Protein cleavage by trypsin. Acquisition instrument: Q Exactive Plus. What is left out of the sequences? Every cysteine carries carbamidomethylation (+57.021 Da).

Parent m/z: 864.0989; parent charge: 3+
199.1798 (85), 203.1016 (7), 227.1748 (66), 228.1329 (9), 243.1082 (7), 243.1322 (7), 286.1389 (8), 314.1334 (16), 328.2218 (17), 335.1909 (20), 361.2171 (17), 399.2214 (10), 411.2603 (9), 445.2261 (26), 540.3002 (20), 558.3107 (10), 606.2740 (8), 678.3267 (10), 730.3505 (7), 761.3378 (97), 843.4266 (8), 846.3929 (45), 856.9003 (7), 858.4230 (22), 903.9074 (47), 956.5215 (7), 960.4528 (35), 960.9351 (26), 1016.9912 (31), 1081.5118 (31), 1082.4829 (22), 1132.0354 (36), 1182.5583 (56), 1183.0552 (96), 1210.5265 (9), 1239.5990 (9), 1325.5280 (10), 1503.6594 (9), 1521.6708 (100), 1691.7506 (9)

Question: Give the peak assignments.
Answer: 335.1909 (y3); 678.3267 (y6); 1210.5265 (y10); 1325.5280 (y11); 1521.6708 (y13); 761.3378 (y13 2+); 1691.7506 (y15); 846.3929 (y15 2+); 903.9074 (y16 2+); 960.4528 (y17 2+); 1016.9912 (y18 2+); 1081.5118 (y19 2+); 1132.0354 (y20 2+); 1182.5583 (y21 2+); 227.1748 (b2); 328.2218 (b3); 558.3107 (b5); 956.5215 (b9); 1503.6594 (y13-H2O); 411.2603 (b4-H2O); 540.3002 (b5-H2O); 199.1798 (a2); 858.4230 (precursor-NH3 3+); 203.1016 (internal TT); 243.1322 (internal EL); 286.1389 (internal IDG); 399.2214 (internal LIDG); 445.2261 (internal LTTE); 1183.0552 (y21 2+ iso1)

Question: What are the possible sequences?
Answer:
* ILTTELIDGIPVDKCEDLDDSTK, 99%